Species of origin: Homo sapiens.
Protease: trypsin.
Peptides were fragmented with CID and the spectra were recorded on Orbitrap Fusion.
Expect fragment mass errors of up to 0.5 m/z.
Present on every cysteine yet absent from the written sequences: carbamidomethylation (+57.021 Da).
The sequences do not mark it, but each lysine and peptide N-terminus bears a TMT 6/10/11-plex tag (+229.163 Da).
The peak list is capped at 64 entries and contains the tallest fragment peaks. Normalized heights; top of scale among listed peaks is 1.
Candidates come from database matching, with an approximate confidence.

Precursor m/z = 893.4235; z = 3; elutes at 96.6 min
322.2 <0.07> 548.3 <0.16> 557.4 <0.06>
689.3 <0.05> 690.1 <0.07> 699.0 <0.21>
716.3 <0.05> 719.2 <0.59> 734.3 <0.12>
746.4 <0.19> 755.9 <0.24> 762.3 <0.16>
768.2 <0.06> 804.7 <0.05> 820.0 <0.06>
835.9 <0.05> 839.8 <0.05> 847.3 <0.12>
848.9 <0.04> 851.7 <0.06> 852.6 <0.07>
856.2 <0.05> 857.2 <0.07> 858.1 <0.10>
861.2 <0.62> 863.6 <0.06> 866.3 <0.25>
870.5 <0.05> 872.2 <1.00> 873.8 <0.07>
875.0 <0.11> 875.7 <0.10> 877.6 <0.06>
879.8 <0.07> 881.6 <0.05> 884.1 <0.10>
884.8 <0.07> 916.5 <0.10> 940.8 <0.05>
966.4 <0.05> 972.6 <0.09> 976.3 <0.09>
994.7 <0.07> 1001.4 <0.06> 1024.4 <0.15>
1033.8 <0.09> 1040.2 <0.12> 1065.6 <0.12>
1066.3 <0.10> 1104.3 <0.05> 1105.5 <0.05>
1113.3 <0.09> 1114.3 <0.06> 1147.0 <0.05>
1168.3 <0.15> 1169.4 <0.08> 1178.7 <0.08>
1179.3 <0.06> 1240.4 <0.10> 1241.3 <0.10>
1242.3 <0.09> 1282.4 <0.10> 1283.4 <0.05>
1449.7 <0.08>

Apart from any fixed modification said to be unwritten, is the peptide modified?
Yes. To be listed: oxidation on M4.

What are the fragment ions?
322.2 y2 +FR, 548.3 y4 +PE, 734.3 y6 +GE, 847.3 y7 +L, 976.3 y8 +E, 1113.3 y9 +H, 557.4 y9++, 699.0 y12++ +PGE, 755.9 y13++ +N, 966.4 b6, 1282.4 b9 +SDN, 719.2 b11++ +PG, 851.7 b13++ +EH, 916.5 b14++ +E, 1001.4 b16++ +LG, 1065.6 b17++ +E, 716.3 y6-H2O, 1168.3 b8 or y20++, 1283.4 b9 M+1

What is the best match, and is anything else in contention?
IYAM(ox)EISDNPGEHELGEPEFR (99%)

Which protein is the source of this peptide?
Adipocyte enhancer-binding protein 1 (AEBP1, Q8IUX7), residues 599 to 619.